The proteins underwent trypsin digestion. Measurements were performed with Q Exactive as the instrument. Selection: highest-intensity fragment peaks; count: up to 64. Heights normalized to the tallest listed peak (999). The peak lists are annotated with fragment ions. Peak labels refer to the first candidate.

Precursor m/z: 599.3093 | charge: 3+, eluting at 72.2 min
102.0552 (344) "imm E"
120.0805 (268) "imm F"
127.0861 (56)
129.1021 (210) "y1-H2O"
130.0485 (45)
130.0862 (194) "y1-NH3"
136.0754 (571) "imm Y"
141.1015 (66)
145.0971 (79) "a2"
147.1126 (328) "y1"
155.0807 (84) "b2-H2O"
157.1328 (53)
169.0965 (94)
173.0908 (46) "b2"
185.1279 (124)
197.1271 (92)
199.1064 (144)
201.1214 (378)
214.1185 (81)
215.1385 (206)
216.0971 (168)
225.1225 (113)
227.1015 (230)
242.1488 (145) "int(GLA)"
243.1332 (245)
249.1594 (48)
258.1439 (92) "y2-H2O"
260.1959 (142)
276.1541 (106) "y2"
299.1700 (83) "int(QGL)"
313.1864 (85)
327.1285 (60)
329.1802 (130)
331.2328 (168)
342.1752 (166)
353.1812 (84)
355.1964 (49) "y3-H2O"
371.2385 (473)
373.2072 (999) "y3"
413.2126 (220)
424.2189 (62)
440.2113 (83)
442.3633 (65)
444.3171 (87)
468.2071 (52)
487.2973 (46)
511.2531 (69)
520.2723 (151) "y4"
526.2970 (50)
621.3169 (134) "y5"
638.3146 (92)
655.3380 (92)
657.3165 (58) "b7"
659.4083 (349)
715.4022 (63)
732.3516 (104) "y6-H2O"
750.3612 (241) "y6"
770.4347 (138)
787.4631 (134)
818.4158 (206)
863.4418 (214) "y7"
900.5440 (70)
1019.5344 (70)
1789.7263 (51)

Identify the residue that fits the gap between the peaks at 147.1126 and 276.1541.
Gap of 129.0415 observed, consistent with residue mass 129.0426 for glutamate (E).

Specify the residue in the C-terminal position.
K = lysine.

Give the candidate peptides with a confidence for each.
ATQGLADYIIETFPEK
Conf.: 99%
Likely interfering peptide: NVQALEIELQSQLALK, 3+, precursor 599.67. Ions: b2 214.1185, y2 260.1959, y3 331.2328, b3 342.1752, b4 413.2126, y4 444.3171, b5 526.2970, b6 655.3380, y6 659.4083, y7 787.4631, y8 900.5440